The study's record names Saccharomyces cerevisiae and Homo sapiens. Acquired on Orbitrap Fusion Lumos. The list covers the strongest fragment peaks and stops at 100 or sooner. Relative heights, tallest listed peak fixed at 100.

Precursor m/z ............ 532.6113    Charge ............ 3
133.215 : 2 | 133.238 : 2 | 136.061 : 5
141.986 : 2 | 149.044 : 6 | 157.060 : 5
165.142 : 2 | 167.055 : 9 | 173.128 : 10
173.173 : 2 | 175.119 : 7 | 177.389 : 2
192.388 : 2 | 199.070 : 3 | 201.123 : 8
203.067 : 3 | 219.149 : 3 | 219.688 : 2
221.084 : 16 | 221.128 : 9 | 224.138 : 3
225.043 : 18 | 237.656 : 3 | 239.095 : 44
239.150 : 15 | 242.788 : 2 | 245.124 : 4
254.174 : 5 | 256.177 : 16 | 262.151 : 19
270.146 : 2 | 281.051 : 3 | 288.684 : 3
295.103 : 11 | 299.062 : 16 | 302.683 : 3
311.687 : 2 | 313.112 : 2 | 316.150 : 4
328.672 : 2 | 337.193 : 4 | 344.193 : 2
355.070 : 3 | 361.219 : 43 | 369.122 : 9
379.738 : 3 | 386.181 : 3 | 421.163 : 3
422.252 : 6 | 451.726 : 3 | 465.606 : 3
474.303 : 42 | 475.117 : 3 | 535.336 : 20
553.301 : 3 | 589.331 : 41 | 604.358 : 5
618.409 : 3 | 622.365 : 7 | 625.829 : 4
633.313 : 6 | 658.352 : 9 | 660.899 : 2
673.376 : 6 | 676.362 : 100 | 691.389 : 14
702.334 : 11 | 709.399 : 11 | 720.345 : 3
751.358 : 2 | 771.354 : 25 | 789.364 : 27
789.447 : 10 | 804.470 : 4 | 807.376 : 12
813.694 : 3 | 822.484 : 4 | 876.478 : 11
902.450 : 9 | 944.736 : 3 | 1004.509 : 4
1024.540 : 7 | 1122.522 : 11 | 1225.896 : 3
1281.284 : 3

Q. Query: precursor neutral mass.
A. 1594.812 Da = 3 × (m/z − 1.00728).

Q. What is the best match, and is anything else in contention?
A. VRPS[Phospho]LSSLSDLVSR
Probability correct: 99%
Lower-ranked matches: none

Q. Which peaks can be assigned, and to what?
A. {"y1": 175.119, "y2": 262.151, "y3": 361.219, "y4": 474.303, "y4^2": 237.656, "y5": 589.331, "y6": 676.362, "y7": 789.447, "y8": 876.478, "b2": 256.177, "b5": 633.313, "b6": 720.345, "b7": 807.376, "b10": 1122.522, "y2-17": 245.124, "y3-17": 344.193, "y6-18": 658.352, "b2-17": 239.150, "b4-98": 422.252, "b5-98": 535.336, "b6-98": 622.365, "b6-18": 702.334, "b6-98^2": 311.687, "b7-98": 709.399, "b7-18": 789.364, "b8-98": 822.484, "b8-18": 902.450, "b8-18^2": 451.726, "b10-98": 1024.540, "int(LS-28)": 173.128, "int(LS)": 201.123, "int(SD)": 203.067, "int(LSD)": 316.150, "int(RPS[Phospho])": 421.163}

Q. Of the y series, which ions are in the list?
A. y1, y2, y3, y4, y5, y6, y7 and y8.

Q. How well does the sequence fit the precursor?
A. Calculated m/z 532.6099 implies an error of +2.6 ppm.

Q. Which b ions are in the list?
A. b2, b5, b6, b7 and b10.